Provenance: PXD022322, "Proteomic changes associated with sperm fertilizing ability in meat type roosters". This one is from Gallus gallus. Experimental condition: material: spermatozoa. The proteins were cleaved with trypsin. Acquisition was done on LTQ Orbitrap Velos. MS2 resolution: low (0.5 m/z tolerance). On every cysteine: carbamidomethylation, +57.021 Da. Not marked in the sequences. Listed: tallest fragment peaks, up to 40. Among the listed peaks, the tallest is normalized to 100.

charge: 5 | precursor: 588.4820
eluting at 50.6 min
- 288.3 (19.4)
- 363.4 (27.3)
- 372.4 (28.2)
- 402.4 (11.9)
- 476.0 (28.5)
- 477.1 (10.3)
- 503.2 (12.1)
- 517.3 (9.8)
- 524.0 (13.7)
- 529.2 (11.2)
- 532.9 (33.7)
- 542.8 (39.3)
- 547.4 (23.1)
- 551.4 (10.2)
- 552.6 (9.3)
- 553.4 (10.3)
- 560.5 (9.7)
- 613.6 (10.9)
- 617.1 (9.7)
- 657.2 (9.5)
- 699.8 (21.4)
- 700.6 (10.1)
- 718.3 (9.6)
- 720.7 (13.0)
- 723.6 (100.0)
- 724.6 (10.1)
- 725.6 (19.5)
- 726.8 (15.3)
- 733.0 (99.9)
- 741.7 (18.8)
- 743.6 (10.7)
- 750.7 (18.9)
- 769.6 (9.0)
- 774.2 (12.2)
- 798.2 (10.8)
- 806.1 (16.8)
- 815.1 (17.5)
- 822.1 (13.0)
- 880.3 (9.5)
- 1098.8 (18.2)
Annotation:
* 547.4 = y5+
* 743.6 = y7+ +PV
* 372.4 = y7++
* 750.7 = y14++
* 815.1 = y15++ +E
* 288.3 = b5++
* 402.4 = b7++ +NN
* 532.9 = b9++ +FN
* 699.8 = b18+++
* 1098.8 = b19++ +V
* 733.0 = b19+++
* 798.2 = b21+++ +PV
Top hit: THHQANNFNVFEGM[+15.9949]VCHGVPVATISR (90%)
Modified residues: oxidation on M14
Calculated monoisotopic mass: 2937.3763 Da
Precursor mass error: -0.9 ppm
Source protein: Dihydropyrimidinase (DPYS, A0A8V0YK52)
Residues: 463-488
Observed mass: 2937.374 Da
Stretches of unproven order: T1-A5, F8-N9, V10-F11, G13-G18, P20-V21, A22-R26